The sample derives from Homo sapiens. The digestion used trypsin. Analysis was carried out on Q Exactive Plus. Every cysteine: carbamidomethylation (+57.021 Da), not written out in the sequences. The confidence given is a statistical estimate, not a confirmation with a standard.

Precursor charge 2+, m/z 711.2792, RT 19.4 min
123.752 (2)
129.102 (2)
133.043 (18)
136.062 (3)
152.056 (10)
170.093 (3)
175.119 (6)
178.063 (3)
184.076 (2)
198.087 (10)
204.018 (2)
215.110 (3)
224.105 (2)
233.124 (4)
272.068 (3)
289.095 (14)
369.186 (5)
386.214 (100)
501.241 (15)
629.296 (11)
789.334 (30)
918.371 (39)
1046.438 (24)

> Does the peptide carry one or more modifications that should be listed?
No, none.

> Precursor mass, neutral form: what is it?
1420.544 Da; that is (m/z − 1.00728) times 2.

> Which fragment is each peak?
  133.043 C(cam) immonium
  175.119 y1+
  198.087 b3-H2O+
  289.095 int. CQ
  369.186 y3-NH3+
  386.214 y3+
  501.241 y4+
  629.296 y5+
  789.334 y6+
  918.371 y7+
  1046.438 y8+

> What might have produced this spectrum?
GSACQECQDPNR (almost certain, 99%)

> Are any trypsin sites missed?
No.

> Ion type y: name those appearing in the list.
y1, y3, y4, y5, y6, y7 and y8.

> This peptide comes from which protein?
Stabilin-1 (STAB1, Q9NY15), residues 144 to 155.

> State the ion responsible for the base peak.
The signal at m/z 386.214 corresponds to y3+, namely the last 3 residues (PNR), charge 1+.